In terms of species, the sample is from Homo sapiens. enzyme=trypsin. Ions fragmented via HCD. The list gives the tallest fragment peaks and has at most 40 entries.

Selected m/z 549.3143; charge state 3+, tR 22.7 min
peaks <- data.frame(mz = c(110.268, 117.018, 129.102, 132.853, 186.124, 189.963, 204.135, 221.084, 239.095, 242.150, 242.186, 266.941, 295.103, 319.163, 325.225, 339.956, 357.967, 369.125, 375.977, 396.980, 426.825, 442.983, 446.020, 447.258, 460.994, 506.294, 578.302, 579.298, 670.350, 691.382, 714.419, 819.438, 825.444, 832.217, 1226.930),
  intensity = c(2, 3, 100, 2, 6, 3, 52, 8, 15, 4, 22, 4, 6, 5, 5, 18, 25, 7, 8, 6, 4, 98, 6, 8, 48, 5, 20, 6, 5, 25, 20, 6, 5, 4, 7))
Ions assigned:
204.135	y2
319.163	y3
447.258	y4
578.302	y5
691.382	y6
819.438	y7
242.186	b2
714.419	b6
129.102	y1-H2O
186.124	y2-H2O
579.298	y10-H2O²⁺
325.225	b3-H2O
Candidate: IKTKQDIQIMKDGK
Confidence in the match: very strong
Modifications: none
Molecular formula: C71H128N20O22S
Error: -1.3 ppm
Intensity explained: 48%
Source protein: Serine protease inhibitor Kazal-type 4 (SPINK4, O60575)
Location: 72-85
Observed mass: 1644.921 Da
Order not fixed by the main ion series: I1-K2, T3-D6, G13-K14